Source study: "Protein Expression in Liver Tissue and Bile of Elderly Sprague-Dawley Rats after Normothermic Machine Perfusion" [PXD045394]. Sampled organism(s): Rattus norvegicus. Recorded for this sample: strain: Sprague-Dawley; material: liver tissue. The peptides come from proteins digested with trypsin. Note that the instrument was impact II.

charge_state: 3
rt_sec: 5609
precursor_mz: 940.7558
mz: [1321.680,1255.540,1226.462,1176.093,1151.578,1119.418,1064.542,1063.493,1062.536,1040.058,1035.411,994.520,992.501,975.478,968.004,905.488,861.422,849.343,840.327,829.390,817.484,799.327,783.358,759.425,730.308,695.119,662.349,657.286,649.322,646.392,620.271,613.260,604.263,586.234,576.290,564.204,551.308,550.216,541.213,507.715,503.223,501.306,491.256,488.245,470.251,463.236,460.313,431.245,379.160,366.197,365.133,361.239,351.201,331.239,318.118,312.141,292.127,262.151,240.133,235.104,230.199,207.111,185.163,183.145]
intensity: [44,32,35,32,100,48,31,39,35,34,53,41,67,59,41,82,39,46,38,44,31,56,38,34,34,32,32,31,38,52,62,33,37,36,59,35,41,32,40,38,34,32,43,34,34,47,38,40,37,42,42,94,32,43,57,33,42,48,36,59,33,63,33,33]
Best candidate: GYAFSEDGEYFAYGLSASGSDWVTIK
Match confidence: 90%
Formula: C130H178N28O43
Cleavages seen: 7 of 25
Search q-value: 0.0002
Protein match: Prolyl endopeptidase (Prep, O70196)
Position in protein: 129-154
Species: Rattus norvegicus
Precursor neutral mass: 2819.246 Da
Peak identities: 361.24: y3; 905.49: y8; 992.50: y9; 975.48: y9-17; 646.39: y5; 1119.42: b10; 292.13: b3; 460.31: y4; 488.25: y9-17^2+